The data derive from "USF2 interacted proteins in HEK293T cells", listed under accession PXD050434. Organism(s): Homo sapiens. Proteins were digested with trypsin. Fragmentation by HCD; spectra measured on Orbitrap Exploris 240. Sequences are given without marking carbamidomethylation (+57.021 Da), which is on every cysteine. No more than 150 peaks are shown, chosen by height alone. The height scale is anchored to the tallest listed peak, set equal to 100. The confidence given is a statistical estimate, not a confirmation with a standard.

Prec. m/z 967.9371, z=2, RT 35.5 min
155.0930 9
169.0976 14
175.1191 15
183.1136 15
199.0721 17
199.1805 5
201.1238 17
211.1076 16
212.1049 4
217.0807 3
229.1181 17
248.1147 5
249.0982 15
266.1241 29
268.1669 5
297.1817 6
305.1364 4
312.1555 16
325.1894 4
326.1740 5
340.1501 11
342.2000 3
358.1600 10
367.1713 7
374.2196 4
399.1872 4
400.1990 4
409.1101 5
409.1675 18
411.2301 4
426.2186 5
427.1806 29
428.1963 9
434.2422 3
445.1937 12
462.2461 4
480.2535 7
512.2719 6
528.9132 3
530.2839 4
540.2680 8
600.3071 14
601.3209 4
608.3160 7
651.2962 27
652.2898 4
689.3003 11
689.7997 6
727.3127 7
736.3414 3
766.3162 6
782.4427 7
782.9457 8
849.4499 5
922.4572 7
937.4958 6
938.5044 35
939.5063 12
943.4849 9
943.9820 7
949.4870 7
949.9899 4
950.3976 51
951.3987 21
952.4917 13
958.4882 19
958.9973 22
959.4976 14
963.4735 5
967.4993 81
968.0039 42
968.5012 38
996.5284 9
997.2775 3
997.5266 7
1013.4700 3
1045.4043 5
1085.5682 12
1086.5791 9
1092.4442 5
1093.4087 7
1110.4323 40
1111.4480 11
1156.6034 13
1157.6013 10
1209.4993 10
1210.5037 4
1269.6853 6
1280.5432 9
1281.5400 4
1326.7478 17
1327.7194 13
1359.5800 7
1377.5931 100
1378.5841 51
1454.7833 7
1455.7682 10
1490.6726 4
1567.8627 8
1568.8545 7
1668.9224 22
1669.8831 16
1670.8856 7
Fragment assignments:
- 169.0976: internal PA
- 199.0721: internal ES-H2O
- 201.1238: a2
- 211.1076: b2-H2O
- 217.0807: internal ES
- 229.1181: b2
- 268.1669: internal PAV
- 340.1501: b3-H2O
- 358.1600: b3
- 427.1806: b4-H2O
- 428.1963: internal PAVC
- 434.2422: y3
- 445.1937: b4
- 540.2680: b5-H2O
- 651.2962: y5
- 689.3003: y12++
- 689.7997: y12++ isotope
- 766.3162: y6
- 950.3976: y8
- 951.3987: y8 isotope
- 1093.4087: y9-NH3
- 1110.4323: y9
- 1209.4993: y10
- 1210.5037: y10 isotope
- 1280.5432: y11
- 1281.5400: y11 isotope
- 1359.5800: y12-H2O
- 1377.5931: y12
- 1490.6726: y13
Best candidate: EVESLPAVCPSDGCTWK
Estimated probability: 0.99
Not ruled out: none in contention
Chemical formula: C82H127N21O29S2 | Mass error: +2.4 ppm | Backbone bonds with an ion: 11 of 16 | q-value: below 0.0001 | From protein: TNF receptor-associated factor 2 (TRAF2, Q12933) | Position in protein: 99-115 | Protein's organism: Homo sapiens | Observed mass: 1933.860 Da